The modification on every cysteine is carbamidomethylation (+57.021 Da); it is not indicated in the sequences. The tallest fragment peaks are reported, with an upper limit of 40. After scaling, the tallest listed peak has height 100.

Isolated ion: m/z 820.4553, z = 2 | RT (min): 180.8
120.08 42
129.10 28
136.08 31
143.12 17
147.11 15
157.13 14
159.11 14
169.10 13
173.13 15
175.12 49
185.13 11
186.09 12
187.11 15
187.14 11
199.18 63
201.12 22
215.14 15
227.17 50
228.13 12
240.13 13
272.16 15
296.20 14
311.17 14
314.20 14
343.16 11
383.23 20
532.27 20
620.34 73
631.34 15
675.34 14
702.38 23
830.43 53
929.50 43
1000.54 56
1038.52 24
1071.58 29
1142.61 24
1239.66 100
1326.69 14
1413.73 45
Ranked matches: {"LLSSPAAAVQAVELDR": "99%"}
PTMs: none; Chemical formula: C71H122N20O24; Theoretical neutral mass: 1638.8941 Da; Precursor mass error: +1.2 ppm; Intensity explained: 74%; Bond coverage: 12 of 15; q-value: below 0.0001; Observed mass: 1638.896 Da; Residues whose order the peaks leave open: E13-D15
Fragment annotation:
175.12	y(1)
532.27	y(4)
631.34	y(5)
702.38	y(6)
830.43	y(7)
929.50	y(8)
1000.54	y(9)
1071.58	y(10)
1142.61	y(11)
1239.66	y(12)
620.34	y(12)²⁺
1326.69	y(13)
1413.73	y(14)
227.17	b(2)
314.20	b(3)
296.20	b(3)-H2O
383.23	b(4)-H2O
199.18	a(2)
169.10	internal PA
173.13	internal LS-CO
201.12	internal LS
228.13	internal VQ
240.13	internal PAA
311.17	internal PAAA
343.16	internal SSPA

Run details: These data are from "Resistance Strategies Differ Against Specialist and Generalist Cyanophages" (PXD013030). Sample conditions: organism: Synechococcus; treatment: cyanophage infection. Proteins were digested with trypsin. Instrument: Q Exactive (fragmentation by HCD).